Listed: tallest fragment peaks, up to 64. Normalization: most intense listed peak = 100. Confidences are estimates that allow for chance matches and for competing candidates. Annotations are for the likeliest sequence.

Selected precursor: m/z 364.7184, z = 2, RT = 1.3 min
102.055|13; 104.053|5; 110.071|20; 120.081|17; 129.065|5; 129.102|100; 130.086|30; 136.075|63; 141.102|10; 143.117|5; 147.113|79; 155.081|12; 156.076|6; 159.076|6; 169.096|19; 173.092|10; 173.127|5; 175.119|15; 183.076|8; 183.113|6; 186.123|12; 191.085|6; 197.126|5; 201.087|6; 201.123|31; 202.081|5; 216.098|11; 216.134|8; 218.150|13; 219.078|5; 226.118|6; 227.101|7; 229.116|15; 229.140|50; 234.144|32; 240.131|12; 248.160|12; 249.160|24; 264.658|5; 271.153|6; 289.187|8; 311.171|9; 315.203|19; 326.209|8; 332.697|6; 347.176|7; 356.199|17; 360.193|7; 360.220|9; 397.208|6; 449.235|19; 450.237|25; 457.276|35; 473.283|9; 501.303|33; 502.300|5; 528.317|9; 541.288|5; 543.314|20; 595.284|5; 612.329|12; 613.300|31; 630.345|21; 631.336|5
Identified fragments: 129.102 is y1-H2O; 130.086 is y1-NH3; 147.113 is y1; 169.096 is b2-NH3; 186.123 is b2; 226.118 is b5-H2O++; 356.199 is precursor-NH3++; 543.314 is y5
Peptide call: KGPADLK
Confidence: long shot, 35%
Precursor neutral mass: 727.422 Da

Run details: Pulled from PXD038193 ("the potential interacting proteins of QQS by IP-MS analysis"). Sampled organism(s): Arabidopsis thaliana. Sample details: material: anthers; time: flower stage 12-15; genotype: QQS overexpression (35S:QQS-Flag); extract: anti-FLAG immunoprecipitation. Proteins were cut into peptides with trypsin. These are HCD spectra acquired on LTQ.